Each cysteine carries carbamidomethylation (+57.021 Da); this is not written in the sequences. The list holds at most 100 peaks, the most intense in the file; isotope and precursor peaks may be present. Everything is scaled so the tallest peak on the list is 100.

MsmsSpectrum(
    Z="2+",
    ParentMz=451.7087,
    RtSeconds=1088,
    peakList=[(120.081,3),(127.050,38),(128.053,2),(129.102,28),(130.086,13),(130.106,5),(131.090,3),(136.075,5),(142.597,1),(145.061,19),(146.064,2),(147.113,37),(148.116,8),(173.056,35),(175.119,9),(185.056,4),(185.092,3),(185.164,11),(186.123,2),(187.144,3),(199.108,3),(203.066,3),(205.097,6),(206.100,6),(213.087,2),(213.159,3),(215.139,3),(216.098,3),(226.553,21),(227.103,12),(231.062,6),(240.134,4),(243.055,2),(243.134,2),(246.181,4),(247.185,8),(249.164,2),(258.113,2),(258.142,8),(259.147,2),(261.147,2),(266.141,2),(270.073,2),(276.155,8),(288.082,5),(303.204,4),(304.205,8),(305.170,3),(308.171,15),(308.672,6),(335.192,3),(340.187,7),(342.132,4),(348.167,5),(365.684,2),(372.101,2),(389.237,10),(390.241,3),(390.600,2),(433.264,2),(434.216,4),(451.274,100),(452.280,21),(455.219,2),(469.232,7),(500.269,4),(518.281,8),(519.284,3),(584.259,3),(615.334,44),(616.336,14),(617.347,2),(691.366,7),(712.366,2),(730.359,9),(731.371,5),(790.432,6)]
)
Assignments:
  615.334 y5
  147.113 y1
  173.056 b2
  129.102 y1-H2O
  145.061 a2
  308.171 y5^2
  616.336 y5 13C
  130.086 y1-NH3
  227.103 int. PE
  389.237 y3
  730.359 y6
  148.116 y1 13C
  518.281 y4
  276.155 y2
  258.142 y2-H2O
  469.232 int. PELE
  340.187 int. PEL
  308.672 y5^2 13C
  231.062 int. DD
  130.106 y1-H2O 13C
  288.082 b3
  342.132 int. DPE
  500.269 y4-H2O
  185.092 int. DP-CO
  199.108 int. PE-CO
  215.139 int. EL-CO
  131.090 y1-NH3 13C
  390.241 y3 13C
  203.066 int. DD-CO
  519.284 y4 13C
  146.064 a2 13C
  270.073 b3-H2O
  243.134 int. EL
  365.684 y6^2
  213.087 int. DP
  259.147 y2-H2O 13C
Best hit: GDDPELEK
Confidence in the match: 0.99
PTMs: none
Mass error: -0.0 ppm
Intensity explained: 52%
Bonds covered: 6 of 7
Measured neutral mass: 901.403 Da

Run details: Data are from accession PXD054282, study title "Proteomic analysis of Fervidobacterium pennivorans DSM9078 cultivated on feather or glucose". The sample originates from Fervidobacterium pennivorans DSM 9078. The protease here was trypsin. Acquired on Orbitrap Exploris 480.